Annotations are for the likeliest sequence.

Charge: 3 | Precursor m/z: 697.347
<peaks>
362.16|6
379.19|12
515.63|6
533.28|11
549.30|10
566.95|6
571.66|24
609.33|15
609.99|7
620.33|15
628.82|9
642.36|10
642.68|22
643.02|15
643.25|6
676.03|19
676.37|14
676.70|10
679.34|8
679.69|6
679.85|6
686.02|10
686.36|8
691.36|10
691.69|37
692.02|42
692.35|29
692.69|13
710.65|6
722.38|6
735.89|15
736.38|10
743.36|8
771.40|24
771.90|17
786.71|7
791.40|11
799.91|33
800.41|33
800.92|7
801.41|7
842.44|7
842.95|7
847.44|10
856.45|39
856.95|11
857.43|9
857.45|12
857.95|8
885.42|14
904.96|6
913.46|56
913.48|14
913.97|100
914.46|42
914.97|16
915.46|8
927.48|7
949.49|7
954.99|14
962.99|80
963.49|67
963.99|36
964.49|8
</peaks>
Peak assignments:
379.19 y3 +NVM(ox)
549.30 y5 +GL
620.33 y6 +A
885.42 b8
628.82 b12 2+
679.34 b13 2+ +T
735.89 b14 2+ +I
771.40 b15 2+ +A
799.91 b16 2+ +G
856.45 b17 2+ +L
913.46 b18 2+ +N
962.99 b19 2+ +V
362.16 y3-NH3
691.69 p-H2O 3+
Match: NDAQRQATKDAGTIAGLNVM(ox) (0.90)
Formula: C84H144N28O32S; Calculated monoisotopic mass: 2089.0222 Da; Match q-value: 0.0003; Neutral mass: 2089.019 Da; Peptide ends: one end was not made by the enzyme; Residues the ladder does not order: N1-T8, K9-G12

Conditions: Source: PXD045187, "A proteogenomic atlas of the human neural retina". Organism of origin: Homo sapiens. Conditions of this sample: material: neural retina; clinical group: healthy (no visual impairment). Proteins were proteolysed with chymotrypsin. Instrument of acquisition: timsTOF Pro 2. Fragment masses are of low resolution, good to about 0.5 m/z.